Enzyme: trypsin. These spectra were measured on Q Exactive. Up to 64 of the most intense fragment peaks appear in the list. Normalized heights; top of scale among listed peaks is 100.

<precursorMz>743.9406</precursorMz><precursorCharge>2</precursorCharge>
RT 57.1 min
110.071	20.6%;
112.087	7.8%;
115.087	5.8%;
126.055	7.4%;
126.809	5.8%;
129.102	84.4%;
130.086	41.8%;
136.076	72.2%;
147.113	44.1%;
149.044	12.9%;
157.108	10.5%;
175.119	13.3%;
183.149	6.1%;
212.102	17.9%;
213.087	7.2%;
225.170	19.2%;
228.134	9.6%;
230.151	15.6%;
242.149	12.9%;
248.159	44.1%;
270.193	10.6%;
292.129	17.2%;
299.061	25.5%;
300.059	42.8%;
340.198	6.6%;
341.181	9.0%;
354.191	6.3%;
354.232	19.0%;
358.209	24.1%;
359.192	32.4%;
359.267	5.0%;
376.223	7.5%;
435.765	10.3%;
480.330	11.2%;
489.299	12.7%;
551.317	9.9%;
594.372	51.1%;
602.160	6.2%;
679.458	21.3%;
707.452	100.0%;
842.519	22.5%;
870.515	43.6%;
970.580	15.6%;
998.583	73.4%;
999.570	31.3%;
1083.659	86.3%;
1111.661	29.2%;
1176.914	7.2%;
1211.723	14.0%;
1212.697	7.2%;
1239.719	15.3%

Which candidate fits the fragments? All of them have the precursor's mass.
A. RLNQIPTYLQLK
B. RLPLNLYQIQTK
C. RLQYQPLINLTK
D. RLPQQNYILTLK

Best fit: B
Matched ions (b and y): 2 for A, 14 for B, 4 for C and 2 for D.

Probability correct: 99%
Interpreted peaks:
147.113,y1
248.159,y2
376.223,y3
489.299,y4
270.193,b2
480.330,b4
594.372,b5
707.452,b6
354.232,b6 2+
870.515,b7
435.765,b7 2+
998.583,b8
1111.661,b9
1239.719,b10
129.102,y1-H2O
130.086,y1-NH3
230.151,y2-H2O
358.209,y3-H2O
359.192,y3-NH3
679.458,a6
842.519,a7
970.580,a8
1211.723,a10
228.134,int(LN)
242.149,int(QI)
292.129,int(YQ)
112.087,imm. R-NH3
136.076,imm. Y